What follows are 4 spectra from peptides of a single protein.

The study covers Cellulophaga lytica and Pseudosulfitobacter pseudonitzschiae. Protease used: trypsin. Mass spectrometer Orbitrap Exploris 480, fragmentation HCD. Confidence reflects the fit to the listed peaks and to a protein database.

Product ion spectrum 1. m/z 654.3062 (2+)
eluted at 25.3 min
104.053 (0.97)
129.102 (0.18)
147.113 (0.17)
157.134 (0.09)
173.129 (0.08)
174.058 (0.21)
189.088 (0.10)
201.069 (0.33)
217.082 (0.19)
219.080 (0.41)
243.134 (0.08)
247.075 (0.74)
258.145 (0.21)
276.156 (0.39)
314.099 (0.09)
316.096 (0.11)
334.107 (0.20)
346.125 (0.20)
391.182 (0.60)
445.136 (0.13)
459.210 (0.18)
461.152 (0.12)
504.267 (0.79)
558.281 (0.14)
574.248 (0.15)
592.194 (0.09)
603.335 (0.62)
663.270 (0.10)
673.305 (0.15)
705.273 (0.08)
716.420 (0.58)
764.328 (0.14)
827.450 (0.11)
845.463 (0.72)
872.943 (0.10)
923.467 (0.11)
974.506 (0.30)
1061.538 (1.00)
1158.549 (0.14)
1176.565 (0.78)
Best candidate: MDSEELVIDEK (prob. 0.99)
Ion assignments: 104.05 = imm(M), 129.10 = y1-18, 147.11 = y1, 189.09 = internal SE-28, 217.08 = internal SE, 219.08 = a2, 243.13 = internal EL, 247.08 = b2, 258.15 = y2-18, 276.16 = y2, 316.10 = b3-18, 334.11 = b3, 346.13 = internal SEE, 391.18 = y3, 445.14 = b4-18, 459.21 = internal SEEL, 461.15 = internal DSEE, 504.27 = y4, 592.19 = b5, 603.34 = y5, 705.27 = b6, 716.42 = y6, 827.45 = y7-18, 845.46 = y7, 974.51 = y8, 1061.54 = y9, 1158.55 = y10-18, 1176.57 = y10

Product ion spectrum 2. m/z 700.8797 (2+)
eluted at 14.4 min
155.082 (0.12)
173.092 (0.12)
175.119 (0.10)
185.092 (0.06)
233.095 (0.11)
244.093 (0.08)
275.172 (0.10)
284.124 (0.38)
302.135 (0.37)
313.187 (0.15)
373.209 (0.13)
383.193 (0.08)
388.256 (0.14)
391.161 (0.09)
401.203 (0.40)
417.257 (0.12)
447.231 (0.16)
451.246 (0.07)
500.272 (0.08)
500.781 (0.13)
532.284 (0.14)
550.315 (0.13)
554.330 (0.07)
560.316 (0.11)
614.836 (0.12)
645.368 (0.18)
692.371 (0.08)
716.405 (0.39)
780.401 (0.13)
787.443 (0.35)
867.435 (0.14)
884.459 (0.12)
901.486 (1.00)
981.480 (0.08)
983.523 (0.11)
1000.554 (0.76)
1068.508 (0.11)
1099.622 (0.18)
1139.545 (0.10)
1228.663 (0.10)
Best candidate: ATEVVNAAIDNKR (prob. 0.99)
Ion assignments: 155.08 = b2-18, 173.09 = b2, 175.12 = y1, 284.12 = b3-18, 302.14 = b3, 313.19 = internal VVN, 373.21 = a4, 383.19 = b4-18, 401.20 = b4, 417.26 = y3, 451.25 = y8^2+, 500.27 = b5, 500.78 = y9^2+, 532.28 = y4, 550.32 = y10^2+, 614.84 = y11^2+, 645.37 = y5, 692.37 = prec-17^2+, 716.41 = y6, 787.44 = y7, 884.46 = y8-17, 901.49 = y8, 983.52 = y9-17, 1000.55 = y9, 1099.62 = y10, 1228.66 = y11
Probably co-isolated: EMASNSGYIASNR [z=2] - 447.23 = y4, 560.32 = y5, 780.40 = y7, 867.44 = y8, 981.48 = y9, 1068.51 = y10, 1139.55 = y11

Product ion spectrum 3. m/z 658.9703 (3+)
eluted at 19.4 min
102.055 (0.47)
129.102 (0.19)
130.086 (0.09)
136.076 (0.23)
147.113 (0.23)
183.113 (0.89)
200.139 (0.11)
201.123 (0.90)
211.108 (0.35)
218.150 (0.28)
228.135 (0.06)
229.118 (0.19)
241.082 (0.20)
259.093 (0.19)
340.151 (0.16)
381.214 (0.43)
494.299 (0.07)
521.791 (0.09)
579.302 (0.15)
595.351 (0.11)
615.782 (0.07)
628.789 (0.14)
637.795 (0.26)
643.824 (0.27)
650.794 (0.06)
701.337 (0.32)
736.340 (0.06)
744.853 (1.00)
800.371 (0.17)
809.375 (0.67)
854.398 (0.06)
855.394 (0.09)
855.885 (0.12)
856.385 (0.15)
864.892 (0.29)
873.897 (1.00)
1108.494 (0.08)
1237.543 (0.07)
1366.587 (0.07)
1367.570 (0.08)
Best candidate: EVEESDEDRYQTIYAK (prob. 0.99)
Ion assignments: 102.06 = a1, 129.10 = y1-18, 130.09 = y1-17, 136.08 = imm(Y), 147.11 = y1, 200.14 = y2-18, 201.12 = a2, 211.11 = b2-18, 218.15 = y2, 229.12 = b2, 241.08 = internal EE-18, 259.09 = internal EE, 340.15 = b3-18, 381.21 = y3, 494.30 = y4, 521.79 = y8^2+, 579.30 = y9^2+, 595.35 = y5, 643.82 = y10^2+, 701.34 = y11^2+, 736.34 = y12-17^2+, 744.85 = y12^2+, 800.37 = y13-18^2+, 809.38 = y13^2+, 864.89 = y14-18^2+, 873.90 = y14^2+

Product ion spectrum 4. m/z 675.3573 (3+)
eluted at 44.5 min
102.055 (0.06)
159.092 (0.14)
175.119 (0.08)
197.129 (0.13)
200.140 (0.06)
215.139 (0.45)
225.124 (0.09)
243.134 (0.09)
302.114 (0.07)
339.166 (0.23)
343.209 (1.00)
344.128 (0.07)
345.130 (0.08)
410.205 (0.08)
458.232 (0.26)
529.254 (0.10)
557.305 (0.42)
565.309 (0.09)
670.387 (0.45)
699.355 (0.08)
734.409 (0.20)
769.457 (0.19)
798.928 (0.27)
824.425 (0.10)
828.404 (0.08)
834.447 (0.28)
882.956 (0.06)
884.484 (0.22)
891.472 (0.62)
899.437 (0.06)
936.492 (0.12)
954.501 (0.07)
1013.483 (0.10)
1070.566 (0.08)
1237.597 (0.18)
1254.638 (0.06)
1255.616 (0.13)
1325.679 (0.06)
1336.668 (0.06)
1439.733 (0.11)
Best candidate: ELNAEQRLWDVLVDPAR (prob. 0.99)
Ion assignments: 102.06 = a1, 159.09 = imm(W), 175.12 = y1, 215.14 = a2, 225.12 = b2-18, 243.13 = b2, 302.11 = internal WD, 339.17 = b3-18, 343.21 = y3, 410.21 = b4-18, 458.23 = y4, 557.31 = y5, 670.39 = y6, 734.41 = y12^2+, 769.46 = y7, 798.93 = y13^2+, 834.45 = y14^2+, 882.96 = y15-17^2+, 884.48 = y8, 891.47 = y15^2+, 936.49 = b8-18, 954.50 = b8, 1070.57 = y9, 1237.60 = b10-18, 1255.62 = b10, 1336.67 = b11-18

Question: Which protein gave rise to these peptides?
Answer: S-adenosylmethionine:tRNA ribosyltransferase-isomerase (queA, F0RDQ5, Cellulophaga lytica).

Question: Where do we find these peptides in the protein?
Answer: ELNAEQRLWDVLVDPAR (86-102), EVEESDEDRYQTIYAK (163-178), MDSEELVIDEK (232-242), ATEVVNAAIDNKR (243-255).

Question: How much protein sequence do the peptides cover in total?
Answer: 57 of the 349 residues, or 16%.